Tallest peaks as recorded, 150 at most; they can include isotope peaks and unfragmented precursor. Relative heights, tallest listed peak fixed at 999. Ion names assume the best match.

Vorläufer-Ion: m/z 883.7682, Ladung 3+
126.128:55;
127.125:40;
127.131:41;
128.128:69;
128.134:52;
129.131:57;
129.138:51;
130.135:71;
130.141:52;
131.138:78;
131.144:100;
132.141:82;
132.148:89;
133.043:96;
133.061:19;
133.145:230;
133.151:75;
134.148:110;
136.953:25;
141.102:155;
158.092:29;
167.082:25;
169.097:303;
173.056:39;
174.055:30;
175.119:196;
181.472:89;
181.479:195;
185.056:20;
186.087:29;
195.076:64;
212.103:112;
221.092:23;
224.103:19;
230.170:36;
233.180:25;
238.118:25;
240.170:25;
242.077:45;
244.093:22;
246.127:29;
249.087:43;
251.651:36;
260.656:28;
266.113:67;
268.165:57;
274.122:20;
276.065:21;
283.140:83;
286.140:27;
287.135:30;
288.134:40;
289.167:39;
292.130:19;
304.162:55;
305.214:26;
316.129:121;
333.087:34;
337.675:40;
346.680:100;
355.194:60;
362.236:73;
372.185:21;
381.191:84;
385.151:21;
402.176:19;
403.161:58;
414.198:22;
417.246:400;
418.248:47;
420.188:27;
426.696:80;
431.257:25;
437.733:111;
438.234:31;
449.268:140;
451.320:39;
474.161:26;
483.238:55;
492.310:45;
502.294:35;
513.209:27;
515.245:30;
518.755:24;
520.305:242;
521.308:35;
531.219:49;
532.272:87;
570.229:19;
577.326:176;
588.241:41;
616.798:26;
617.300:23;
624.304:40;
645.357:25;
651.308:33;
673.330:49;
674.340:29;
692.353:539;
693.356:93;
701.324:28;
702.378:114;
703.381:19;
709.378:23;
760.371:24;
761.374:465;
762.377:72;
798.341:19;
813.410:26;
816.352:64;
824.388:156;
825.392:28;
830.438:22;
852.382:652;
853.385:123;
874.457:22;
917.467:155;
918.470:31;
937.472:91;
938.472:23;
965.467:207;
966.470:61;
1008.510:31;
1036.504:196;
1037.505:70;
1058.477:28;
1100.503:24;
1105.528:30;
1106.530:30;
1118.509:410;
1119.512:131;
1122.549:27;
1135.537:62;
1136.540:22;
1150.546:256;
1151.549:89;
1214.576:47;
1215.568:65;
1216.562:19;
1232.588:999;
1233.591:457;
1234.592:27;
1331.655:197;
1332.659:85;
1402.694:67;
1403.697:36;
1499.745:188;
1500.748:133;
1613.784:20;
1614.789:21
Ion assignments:
126.128 → reporter
127.125 → reporter
127.131 → reporter
128.128 → reporter
128.134 → reporter
129.131 → reporter
129.138 → reporter
130.135 → reporter
130.141 → reporter
131.138 → reporter
131.144 → reporter
132.141 → reporter
132.148 → reporter
133.043 → imm. C(cam)
133.145 → reporter
133.151 → reporter
134.148 → reporter
141.102 → int(PA-CO)
158.092 → y1-NH3
169.097 → int(PA)
173.056 → int(GD)
175.119 → y1
186.087 → int(AN)
212.103 → int(NP)
244.093 → int(AGD)
246.127 → int(C[+57.0215]L-CO)
268.165 → int(PAV)
274.122 → int(C[+57.0215]L)
276.065 → int(DC[+57.0215])
283.140 → int(ANP)
286.140 → int(GID)
287.135 → y2-NH3
288.134 → int(PW[+31.9898]-CO)
304.162 → y2
305.214 → whole tag
316.129 → int(PW[+31.9898])
333.087 → int(GDC[+57.0215])
362.236 → b1
385.151 → int(PW[+31.9898]S-H2O)
403.161 → int(PW[+31.9898]S)
414.198 → int(QGID)
417.246 → y3
418.248 → y3 M+1
431.257 → b2-H2O
449.268 → b2
492.310 → a3
502.294 → b3-H2O
515.245 → y4-NH3
520.305 → b3
521.308 → b3 M+1
531.219 → int(PW[+31.9898]SQ)
532.272 → y4
577.326 → b4
588.241 → int(PW[+31.9898]SQG)
616.798 → y10^2
617.300 → y10^2 M+1
645.357 → y5
692.353 → b5
693.356 → b5 M+1
701.324 → int(PW[+31.9898]SQGI)
702.378 → y6
703.381 → y6 M+1
813.410 → y7-NH3
824.388 → a6
825.392 → a6 M+1
830.438 → y7
852.382 → b6
853.385 → b6 M+1
917.467 → y8
918.470 → y8 M+1
937.472 → a7
938.472 → a7 M+1
965.467 → b7
966.470 → b7 M+1
1008.510 → a8
1036.504 → b8
1037.505 → b8 M+1
1118.509 → y9-NH3
1119.512 → y9-NH3 M+1
1122.549 → a9
1135.537 → y9
1136.540 → y9 M+1
1150.546 → b9
1151.549 → b9 M+1
1214.576 → y10-H2O
1215.568 → y10-NH3
1216.562 → y10-NH3 M+1
1232.588 → y10
1233.591 → y10 M+1
1234.592 → y10 M+2
1331.655 → y11
1332.659 → y11 M+1
1402.694 → y12
1403.697 → y12 M+1
1499.745 → y13
1500.748 → y13 M+1
1613.784 → y14
1614.789 → y14 M+1
Best candidate: [+304.2071]-GSAGDC[+57.0215]LANPAVPW[+31.9898]SQGIDIER
P(correct): 0.90
Lower-ranked matches: nothing close
Modified residues: a TMTpro tag on the N-terminus, carbamidomethylation on C6 and dioxidation on W14; Calculated monoisotopic mass: 2648.2825 Da; Precursor error: +0.1 ppm; Backbone bonds with an ion: 21 of 21; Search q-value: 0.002

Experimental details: The study's record names Homo sapiens and Mus musculus. Sample conditions: run type: fraction series; material: hippocampus; tmt channels: wild type and Crbn knockout mice (4 each); fraction: 4. The peptides result from digestion with trypsin. Instrument used: Orbitrap Eclipse. Fragmentation used: HCD.